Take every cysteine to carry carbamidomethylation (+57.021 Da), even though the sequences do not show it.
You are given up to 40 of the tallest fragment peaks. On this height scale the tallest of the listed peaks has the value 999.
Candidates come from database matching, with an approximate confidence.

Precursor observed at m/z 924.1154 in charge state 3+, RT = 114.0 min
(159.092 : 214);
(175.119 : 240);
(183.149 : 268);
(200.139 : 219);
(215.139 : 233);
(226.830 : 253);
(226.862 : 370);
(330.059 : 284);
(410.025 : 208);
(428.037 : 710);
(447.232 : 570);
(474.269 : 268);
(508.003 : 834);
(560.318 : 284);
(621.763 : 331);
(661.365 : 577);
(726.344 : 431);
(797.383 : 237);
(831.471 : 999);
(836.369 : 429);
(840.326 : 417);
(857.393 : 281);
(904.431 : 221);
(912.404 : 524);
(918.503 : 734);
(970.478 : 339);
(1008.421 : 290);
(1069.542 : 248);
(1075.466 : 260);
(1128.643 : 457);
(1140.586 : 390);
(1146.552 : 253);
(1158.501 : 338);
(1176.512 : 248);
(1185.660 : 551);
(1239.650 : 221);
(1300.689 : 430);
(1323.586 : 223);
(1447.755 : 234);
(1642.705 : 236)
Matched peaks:
mz,ion
159.092,Imm-W
175.119,y1
215.139,internal LT
447.232,y5
560.318,y6
661.365,y7
726.344,b6
797.383,b7
831.471,y9
912.404,b8
918.503,y10
1075.466,b9
1128.643,y12
1158.501,b10-H2O
1176.512,b10
1185.660,y13
1300.689,y14
1323.586,b11
1447.755,y15
1642.705,b14
ID: HMASLWADYTFFDGPLSGLTLGTGGR 0.99
Molecular formula: C126H184N32O37S; Share of listed intensity explained: 54%; Bond coverage: 15 of 25; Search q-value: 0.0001; Protein: Ferrichrome outer membrane transporter/phage receptor (fhuA, P06971); Residues whose order the peaks leave open: H1-W6, P15-L16, G18-L19, G22-G25

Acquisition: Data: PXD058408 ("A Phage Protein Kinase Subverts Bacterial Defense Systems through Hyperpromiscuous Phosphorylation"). organism=Escherichia coli. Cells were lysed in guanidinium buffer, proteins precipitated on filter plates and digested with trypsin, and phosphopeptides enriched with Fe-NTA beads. The sample: material: cells. Proteins were cut into peptides with trypsin. Ions fragmented via HCD.